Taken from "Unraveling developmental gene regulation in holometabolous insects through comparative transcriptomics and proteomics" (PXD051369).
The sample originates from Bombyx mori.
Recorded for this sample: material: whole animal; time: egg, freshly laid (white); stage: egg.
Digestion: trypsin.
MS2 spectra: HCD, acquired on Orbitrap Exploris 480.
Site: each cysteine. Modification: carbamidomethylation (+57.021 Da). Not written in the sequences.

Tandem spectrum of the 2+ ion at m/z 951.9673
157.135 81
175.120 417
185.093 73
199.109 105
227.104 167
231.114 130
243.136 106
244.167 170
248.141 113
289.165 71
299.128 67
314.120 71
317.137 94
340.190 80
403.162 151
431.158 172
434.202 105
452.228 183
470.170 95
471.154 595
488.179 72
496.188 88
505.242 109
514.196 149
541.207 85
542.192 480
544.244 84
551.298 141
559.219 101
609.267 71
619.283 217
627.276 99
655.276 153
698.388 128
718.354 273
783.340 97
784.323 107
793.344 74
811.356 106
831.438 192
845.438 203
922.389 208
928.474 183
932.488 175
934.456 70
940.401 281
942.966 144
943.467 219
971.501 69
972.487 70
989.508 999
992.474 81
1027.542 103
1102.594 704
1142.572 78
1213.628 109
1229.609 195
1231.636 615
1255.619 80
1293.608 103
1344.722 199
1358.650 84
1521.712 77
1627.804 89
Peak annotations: 175.12 [y1 +R] | 434.20 [y4 +SGD] | 505.24 [y5 +A] | 619.28 [y6 +N] | 718.35 [y7 +V] | 831.44 [y8 +I] | 932.49 [y9 +T] | 989.51 [y10 +G] | 1102.59 [y11 +L] | 1231.64 [y12 +E] | 1344.72 [y13 +L] | 488.18 [b4] | 559.22 [b5 +A] | 971.50 [y10-H2O] | 972.49 [y10-NH3] | 1213.63 [y12-H2O] | 1627.80 [y16-NH3] | 470.17 [b4-H2O] | 471.15 [b4-NH3] | 541.21 [b5-H2O] | 542.19 [b5-NH3] | 655.28 [b6-NH3] | 783.34 [b7-H2O] | 784.32 [b7-NH3] | 231.11 [a2] | 942.97 [precursor-H2O²⁺] | 243.14 [int(LE)] | 943.47 [precursor-H2O²⁺ M+1]
Possible peptides:
1. [Gln->pyro-Glu]-QFNDALELGTIVNASGDR | 0.99
Precursor mass error: +4.3 ppm
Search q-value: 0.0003
Residues the ladder does not order: Q1-D4, S15-D17